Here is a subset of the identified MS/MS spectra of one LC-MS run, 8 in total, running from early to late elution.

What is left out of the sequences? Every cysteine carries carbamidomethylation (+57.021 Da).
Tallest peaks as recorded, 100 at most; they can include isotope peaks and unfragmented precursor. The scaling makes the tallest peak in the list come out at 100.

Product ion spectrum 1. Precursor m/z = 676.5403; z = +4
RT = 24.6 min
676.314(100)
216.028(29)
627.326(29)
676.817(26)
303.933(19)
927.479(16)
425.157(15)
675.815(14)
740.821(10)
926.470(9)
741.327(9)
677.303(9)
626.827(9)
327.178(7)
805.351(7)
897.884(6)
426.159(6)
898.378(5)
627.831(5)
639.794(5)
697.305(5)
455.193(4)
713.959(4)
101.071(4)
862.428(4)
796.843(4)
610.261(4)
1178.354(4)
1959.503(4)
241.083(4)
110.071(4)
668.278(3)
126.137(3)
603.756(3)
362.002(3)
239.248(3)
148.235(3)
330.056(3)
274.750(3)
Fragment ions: 862.428 y9, 639.794 y13++, 697.305 y14++, 740.821 y15++, 805.351 y16++, 897.884 y18++, 610.261 b5, 455.193 b8++, 796.843 y16-NH3++, 101.071 imm. Q, 110.071 imm. H, 741.327 y15++ isotope, 898.378 y18++ isotope
Leading candidate: HQSEQGNQGQESDSEAEGEDKAAGSK, 90%
Modified residues: none; Monoisotopic mass: 2702.1288 Da; Share of listed intensity explained: 18%

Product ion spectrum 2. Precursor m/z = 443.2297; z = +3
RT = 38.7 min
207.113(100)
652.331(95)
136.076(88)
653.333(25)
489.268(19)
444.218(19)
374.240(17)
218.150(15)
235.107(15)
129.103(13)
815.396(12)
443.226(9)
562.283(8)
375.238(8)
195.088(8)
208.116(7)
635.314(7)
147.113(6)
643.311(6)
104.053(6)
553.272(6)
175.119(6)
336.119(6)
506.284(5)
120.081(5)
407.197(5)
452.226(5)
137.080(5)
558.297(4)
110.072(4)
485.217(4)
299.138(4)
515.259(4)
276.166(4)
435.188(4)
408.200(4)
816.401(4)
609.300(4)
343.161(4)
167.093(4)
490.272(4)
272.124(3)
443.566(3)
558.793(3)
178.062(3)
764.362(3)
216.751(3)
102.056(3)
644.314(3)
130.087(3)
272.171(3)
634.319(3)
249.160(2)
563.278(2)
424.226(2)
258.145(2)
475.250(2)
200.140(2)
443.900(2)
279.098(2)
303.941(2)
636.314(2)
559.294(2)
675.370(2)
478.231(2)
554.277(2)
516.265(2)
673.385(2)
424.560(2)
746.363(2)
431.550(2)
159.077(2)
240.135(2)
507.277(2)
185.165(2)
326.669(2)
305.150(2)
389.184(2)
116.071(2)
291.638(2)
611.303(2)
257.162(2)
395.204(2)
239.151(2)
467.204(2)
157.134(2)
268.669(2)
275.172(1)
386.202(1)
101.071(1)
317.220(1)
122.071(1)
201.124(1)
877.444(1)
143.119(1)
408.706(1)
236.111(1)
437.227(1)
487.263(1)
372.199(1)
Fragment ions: 175.119 y1, 276.166 y2, 375.238 y3, 506.284 y4, 635.314 y5, 764.362 y6, 877.444 y7, 424.226 y10+++, 195.088 b2, 746.363 y6-H2O, 558.297 y9-H2O++, 675.370 b6-H2O, 167.093 a2, 437.227 p-H2O+++, 101.071 imm. Q, 102.056 imm. E, 104.053 imm. M, 110.072 imm. H, 424.560 y10+++ isotope, 636.314 y5 isotope
Leading candidate: GHQKLEEMVTR, 90%
Modified residues: none; Monoisotopic mass: 1326.6714 Da; Share of listed intensity explained: 11%

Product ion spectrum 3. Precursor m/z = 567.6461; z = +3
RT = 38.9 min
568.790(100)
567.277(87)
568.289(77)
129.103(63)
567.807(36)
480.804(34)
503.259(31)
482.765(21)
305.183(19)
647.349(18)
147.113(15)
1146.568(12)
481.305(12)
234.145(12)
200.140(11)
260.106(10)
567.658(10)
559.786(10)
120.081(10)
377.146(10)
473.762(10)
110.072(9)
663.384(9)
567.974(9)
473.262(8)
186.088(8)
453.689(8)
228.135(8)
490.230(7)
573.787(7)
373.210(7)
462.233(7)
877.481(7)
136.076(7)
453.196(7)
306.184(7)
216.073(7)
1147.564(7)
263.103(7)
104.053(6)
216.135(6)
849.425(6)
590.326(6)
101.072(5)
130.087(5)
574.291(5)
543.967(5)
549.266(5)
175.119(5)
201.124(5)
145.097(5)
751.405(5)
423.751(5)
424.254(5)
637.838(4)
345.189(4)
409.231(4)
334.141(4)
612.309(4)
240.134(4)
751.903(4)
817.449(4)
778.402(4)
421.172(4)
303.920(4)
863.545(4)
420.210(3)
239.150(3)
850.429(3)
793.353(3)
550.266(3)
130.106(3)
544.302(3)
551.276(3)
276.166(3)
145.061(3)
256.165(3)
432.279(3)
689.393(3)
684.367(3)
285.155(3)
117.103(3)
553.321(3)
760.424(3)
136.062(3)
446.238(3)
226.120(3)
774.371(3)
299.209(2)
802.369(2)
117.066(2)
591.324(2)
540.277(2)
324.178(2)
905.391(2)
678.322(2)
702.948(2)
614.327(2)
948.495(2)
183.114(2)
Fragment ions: 147.113 y1, 373.210 y3, 1146.568 y10, 573.787 y10++, 637.838 y11++, 751.405 y13++, 543.967 y14+++, 200.140 b2, 299.209 b3, 129.103 y1-H2O, 130.087 y1-NH3, 183.114 b2-NH3, 101.072 imm. Q, 136.076 imm. Y, 130.106 y1-H2O isotope, 544.302 y14+++ isotope, 574.291 y10++ isotope, 751.903 y13++ isotope, 1147.564 y10 isotope
Leading candidate: AKVQKPPTDVTYPEK, 90%
Modified residues: none; Monoisotopic mass: 1699.9145 Da; Share of listed intensity explained: 18%
Probable co-eluting peptide: GQVCVVTGASR/2 at m/z 567.29, with 175.119 y1, 186.088 b2, 285.155 b3, 590.326 y6, 689.393 y7, 849.425 y8, 948.495 y9

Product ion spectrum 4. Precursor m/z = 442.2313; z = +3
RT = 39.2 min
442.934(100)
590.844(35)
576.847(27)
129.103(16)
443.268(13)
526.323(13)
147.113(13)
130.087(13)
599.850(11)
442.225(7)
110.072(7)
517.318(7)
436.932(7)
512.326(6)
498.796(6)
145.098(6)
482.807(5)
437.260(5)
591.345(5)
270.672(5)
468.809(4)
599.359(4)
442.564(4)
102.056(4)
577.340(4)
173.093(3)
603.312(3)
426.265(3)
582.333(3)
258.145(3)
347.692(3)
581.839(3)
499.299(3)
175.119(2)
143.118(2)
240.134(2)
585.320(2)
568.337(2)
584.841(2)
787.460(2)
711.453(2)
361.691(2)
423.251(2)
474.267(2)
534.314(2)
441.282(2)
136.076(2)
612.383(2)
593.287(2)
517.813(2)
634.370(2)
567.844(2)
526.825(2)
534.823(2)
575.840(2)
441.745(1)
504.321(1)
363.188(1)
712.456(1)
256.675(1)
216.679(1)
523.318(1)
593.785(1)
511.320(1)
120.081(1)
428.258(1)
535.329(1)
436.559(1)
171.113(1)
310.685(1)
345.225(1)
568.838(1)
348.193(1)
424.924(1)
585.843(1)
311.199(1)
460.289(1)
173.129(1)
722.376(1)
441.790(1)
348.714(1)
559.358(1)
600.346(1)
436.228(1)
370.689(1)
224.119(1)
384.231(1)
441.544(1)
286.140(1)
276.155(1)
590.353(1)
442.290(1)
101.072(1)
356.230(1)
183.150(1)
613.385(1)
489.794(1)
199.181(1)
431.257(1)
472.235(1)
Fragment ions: 175.119 y1, 345.225 y3, 474.267 y4, 603.312 y5, 370.689 y6++, 472.235 b3, 585.320 b4, 722.376 b5, 361.691 b5++, 436.228 p-H2O+++, 436.559 p-NH3+++, 102.056 imm. E, 110.072 imm. H
Leading candidate: WRELHEEAVR, 90%
Modified residues: none; Monoisotopic mass: 1323.6684 Da; Share of listed intensity explained: 6%

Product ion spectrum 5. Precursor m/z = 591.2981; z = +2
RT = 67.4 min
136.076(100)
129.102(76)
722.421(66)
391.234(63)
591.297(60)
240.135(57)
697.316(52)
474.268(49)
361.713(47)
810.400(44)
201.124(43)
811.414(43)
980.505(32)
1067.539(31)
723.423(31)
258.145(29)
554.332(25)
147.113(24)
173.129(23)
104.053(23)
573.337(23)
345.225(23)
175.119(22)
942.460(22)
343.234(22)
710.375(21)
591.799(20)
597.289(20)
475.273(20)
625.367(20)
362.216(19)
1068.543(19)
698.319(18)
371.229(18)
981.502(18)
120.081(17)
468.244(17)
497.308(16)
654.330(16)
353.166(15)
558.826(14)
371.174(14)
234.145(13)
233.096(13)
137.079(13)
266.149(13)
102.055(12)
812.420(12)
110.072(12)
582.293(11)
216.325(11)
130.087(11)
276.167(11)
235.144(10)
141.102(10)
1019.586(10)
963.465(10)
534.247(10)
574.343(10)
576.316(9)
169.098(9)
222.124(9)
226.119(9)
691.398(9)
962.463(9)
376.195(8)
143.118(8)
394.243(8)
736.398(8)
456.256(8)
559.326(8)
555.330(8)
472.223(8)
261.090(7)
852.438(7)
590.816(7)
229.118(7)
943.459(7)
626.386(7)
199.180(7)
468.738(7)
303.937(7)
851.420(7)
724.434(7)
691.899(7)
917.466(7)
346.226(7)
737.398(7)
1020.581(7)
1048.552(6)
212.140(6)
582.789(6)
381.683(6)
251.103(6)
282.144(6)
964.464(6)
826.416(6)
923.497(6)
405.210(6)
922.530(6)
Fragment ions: 147.113 y1, 234.145 y2, 468.244 y4, 597.289 y5, 710.375 y6, 811.414 y7, 942.460 y8, 240.135 b2, 371.174 b3, 472.223 b4, 129.102 y1-H2O, 130.087 y1-NH3, 222.124 b2-H2O, 353.166 b3-H2O, 697.316 b6-NH3, 212.140 a2, 582.293 p-H2O++, 591.297 p++, 102.055 imm. E, 104.053 imm. M, 120.081 imm. F, 582.789 p-H2O++ isotope, 591.799 p++ isotope, 698.319 b6-NH3 isotope, 812.420 y7 isotope, 943.459 y8 isotope
Leading candidate: (pyro)-QKMTLESFSK, 99%
Modified residues: cyclisation to pyroglutamate on the N-terminus; Monoisotopic mass: 1180.5798 Da; Share of listed intensity explained: 33%
Probable co-eluting peptide: MEKPPAPPSLPAGPPGVK/3 at m/z 590.66, with 261.090 b2, 497.308 y5, 554.332 y6, 625.367 y7, 654.330 b6, 722.421 y8, 922.530 y10, 1019.586 y11, 1048.552 b10

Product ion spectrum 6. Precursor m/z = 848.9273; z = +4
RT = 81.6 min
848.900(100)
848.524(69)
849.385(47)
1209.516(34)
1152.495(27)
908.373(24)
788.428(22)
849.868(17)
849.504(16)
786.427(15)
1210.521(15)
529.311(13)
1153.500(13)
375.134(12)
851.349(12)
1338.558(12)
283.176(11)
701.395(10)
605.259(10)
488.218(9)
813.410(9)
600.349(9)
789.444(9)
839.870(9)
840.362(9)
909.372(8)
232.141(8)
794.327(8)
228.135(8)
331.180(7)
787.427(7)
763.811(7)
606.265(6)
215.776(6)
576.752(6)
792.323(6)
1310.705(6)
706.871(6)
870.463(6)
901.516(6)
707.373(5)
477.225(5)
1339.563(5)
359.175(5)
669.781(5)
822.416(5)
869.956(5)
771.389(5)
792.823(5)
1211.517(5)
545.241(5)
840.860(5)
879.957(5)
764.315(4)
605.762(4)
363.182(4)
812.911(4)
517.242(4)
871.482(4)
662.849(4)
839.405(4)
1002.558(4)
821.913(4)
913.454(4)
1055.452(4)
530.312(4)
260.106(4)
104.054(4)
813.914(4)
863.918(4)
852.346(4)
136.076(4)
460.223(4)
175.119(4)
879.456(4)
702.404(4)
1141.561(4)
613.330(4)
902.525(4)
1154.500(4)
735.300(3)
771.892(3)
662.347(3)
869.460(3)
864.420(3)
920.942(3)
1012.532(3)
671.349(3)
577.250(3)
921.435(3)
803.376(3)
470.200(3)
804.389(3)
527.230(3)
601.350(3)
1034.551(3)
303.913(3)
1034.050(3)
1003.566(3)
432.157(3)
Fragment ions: 175.119 y1, 803.376 y7, 863.918 y15++, 920.942 y16++, 1141.561 y21++, 913.454 b9, 1012.532 b10, 613.330 b13++, 662.849 b14++, 136.076 imm. Y, 864.420 y15++ isotope
Leading candidate: YQGHVGASLVVGGVDLNGPQLYEVHPHGSYSR, 90%
Modified residues: none; Monoisotopic mass: 3391.6698 Da; Share of listed intensity explained: 5%

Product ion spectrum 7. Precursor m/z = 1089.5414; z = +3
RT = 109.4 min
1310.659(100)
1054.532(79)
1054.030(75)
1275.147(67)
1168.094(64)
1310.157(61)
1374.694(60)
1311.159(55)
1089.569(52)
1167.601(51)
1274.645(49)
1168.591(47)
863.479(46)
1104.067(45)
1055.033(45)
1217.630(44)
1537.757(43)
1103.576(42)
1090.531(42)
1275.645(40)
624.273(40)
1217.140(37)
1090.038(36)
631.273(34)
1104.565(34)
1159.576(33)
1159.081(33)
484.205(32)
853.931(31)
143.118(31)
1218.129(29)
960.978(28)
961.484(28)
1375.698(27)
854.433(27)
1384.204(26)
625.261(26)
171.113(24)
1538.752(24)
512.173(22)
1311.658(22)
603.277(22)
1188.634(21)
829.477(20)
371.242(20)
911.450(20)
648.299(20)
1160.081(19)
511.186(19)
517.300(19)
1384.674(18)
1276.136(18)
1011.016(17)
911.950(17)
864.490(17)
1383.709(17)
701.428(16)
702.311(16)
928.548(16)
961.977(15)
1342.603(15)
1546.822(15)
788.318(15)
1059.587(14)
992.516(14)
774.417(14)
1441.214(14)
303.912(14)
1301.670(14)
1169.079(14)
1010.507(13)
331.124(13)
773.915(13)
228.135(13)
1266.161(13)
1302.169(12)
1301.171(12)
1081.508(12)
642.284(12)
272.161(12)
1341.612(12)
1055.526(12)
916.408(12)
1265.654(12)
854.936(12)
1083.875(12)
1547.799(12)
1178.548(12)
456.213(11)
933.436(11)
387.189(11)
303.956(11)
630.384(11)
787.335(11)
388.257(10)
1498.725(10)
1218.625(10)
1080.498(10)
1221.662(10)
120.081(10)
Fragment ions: 371.242 y3, 863.479 y7, 992.516 y8, 1221.662 y10, 1546.822 y13, 773.915 y13++, 853.931 y14++, 911.450 y15++, 960.978 y16++, 1010.507 y17++, 1054.030 y18++, 1103.576 y19++, 1167.601 y20++, 1217.140 y21++, 1274.645 y22++, 1310.157 y23++, 1383.709 y24++, 171.113 b2, 272.161 b3, 387.189 b4, 648.299 b6, 933.436 b9, 1159.081 y20-NH3++, 1265.654 y22-H2O++, 1301.171 y23-H2O++, 1374.694 y24-H2O++, 484.205 b5-NH3, 631.273 b6-NH3, 702.311 b7-NH3, 916.408 b9-NH3, 1537.757 b28-H2O++, 143.118 a2, 1083.875 p-NH3+++, 228.135 internal-VQ, 331.124 internal-TDN, 120.081 imm. F, 774.417 y13++ isotope, 854.433 y14++ isotope, 854.936 y14++ 2nd isotope, 864.490 y7 isotope, 911.950 y15++ isotope, 961.484 y16++ isotope, 961.977 y16++ 2nd isotope, 1011.016 y17++ isotope, 1054.532 y18++ isotope, 1055.033 y18++ 2nd isotope, 1055.526 y18++ 3rd isotope, 1159.576 y20-NH3++ isotope, 1160.081 y20-NH3++ 2nd isotope, 1168.094 y20++ isotope, 1168.591 y20++ 2nd isotope, 1266.161 y22-H2O++ isotope, 1275.147 y22++ isotope, 1275.645 y22++ 2nd isotope, 1276.136 y22++ 3rd isotope, 1301.670 y23-H2O++ isotope, 1302.169 y23-H2O++ 2nd isotope, 1310.659 y23++ isotope, 1311.159 y23++ 2nd isotope, 1311.658 y23++ 3rd isotope, 1384.204 y24++ isotope
Leading candidate: GLTDNFADVQVSVVDCPDLTKEPFTFPVR, 99%
Modified residues: only the fixed ones; Monoisotopic mass: 3265.5965 Da; Share of listed intensity explained: 69%

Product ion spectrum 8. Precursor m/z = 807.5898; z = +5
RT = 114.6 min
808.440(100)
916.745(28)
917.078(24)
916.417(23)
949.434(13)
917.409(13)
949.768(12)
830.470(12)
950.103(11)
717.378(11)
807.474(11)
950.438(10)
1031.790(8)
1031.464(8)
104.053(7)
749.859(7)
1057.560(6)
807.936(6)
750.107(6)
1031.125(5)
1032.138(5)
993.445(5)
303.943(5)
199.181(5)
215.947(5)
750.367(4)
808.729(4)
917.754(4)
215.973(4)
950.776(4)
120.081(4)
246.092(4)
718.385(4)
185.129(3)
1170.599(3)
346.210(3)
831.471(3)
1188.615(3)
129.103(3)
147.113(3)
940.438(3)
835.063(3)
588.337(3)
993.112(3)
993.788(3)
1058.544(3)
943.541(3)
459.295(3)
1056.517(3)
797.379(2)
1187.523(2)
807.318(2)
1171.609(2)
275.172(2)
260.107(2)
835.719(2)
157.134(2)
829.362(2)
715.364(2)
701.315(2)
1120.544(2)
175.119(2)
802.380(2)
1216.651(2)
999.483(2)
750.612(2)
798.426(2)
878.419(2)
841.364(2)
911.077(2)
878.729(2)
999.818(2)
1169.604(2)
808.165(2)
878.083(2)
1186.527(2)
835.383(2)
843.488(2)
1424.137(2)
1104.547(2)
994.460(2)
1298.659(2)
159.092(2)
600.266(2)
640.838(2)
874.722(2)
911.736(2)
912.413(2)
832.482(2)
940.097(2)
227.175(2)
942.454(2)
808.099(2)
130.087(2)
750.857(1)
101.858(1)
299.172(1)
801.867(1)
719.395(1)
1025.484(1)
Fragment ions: 147.113 y1, 275.172 y2, 346.210 y3, 459.295 y4, 588.337 y5, 717.378 y6, 830.470 y7, 943.541 y8, 1188.615 y10, 227.175 b2, 835.063 b24+++, 878.083 b25+++, 916.417 b26+++, 949.434 b27+++, 993.112 b28+++, 1031.125 b29+++, 129.103 y1-H2O, 130.087 y1-NH3, 1170.599 y10-H2O, 199.181 a2, 157.134 internal-LA-CO, 185.129 internal-LA, 246.092 internal-MN, 104.053 imm. M, 718.385 y6 isotope, 719.395 y6 2nd isotope, 831.471 y7 isotope, 878.419 b25+++ isotope, 916.745 b26+++ isotope, 917.078 b26+++ 2nd isotope, 917.409 b26+++ 3rd isotope, 949.768 b27+++ isotope, 950.103 b27+++ 2nd isotope, 950.438 b27+++ 3rd isotope, 993.445 b28+++ isotope, 993.788 b28+++ 2nd isotope, 1031.464 b29+++ isotope, 1031.790 b29+++ 2nd isotope, 1171.609 y10-H2O isotope
Leading candidate: LLAEHGGGMDSLTHAGQRPCDLADEDVMNLLEELAQK, 90%
Modified residues: only the fixed ones; Monoisotopic mass: 4032.8980 Da; Share of listed intensity explained: 50%

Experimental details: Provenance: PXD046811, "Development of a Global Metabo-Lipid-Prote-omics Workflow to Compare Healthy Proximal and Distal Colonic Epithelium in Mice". The analysed material came from Mus musculus. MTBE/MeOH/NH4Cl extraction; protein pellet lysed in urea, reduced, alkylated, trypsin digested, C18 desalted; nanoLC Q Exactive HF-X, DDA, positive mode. Sample conditions: genotype: wild type; health: healthy. The proteins underwent trypsin digestion. Precursors were fragmented using HCD; instrument: Q Exactive HF-X.